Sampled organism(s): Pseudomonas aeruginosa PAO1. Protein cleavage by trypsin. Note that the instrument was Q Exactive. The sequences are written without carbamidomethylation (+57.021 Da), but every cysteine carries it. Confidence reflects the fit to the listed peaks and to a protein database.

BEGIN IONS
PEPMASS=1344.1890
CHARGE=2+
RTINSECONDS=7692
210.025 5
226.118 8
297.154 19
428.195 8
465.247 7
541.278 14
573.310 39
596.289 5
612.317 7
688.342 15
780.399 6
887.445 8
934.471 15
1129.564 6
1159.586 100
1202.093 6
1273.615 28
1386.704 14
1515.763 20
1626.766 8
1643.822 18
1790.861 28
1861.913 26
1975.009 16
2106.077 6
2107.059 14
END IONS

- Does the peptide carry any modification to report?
  None.

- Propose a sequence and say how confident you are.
  VSVPQAMLAFQELNPGAFVDGNINR
Reliability: 99%
Other possibilities: -

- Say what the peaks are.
  573.310: y5+
688.342: y6+
934.471: y8+
1159.586: y11+
1273.615: y12+
1386.704: y13+
1515.763: y14+
1643.822: y15+
1790.861: y16+
1861.913: y17+
1975.009: y18+
2106.077: y19+
1626.766: y15-NH3+
887.445: y16-NH3++
226.118: int(PQ)
297.154: int(PQA)
428.195: int(PQAM)
541.278: int(PQAML)
612.317: int(PQAMLA)

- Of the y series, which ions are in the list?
  y5, y6, y8, y11, y12, y13, y14, y15, y16, y17, y18 and y19.

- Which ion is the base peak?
  The ion y11+ accounts for m/z 1159.586: the last 11 residues (PGAFVDGNINR), charge 1+.

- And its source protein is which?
  Motility hub protein FimV (fimV, Q9HZA6), residues 196 to 220.

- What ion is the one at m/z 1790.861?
  Peak at m/z 1790.861, assigned y16+: the last 16 residues (FQELNPGAFVDGNINR), charge 1+.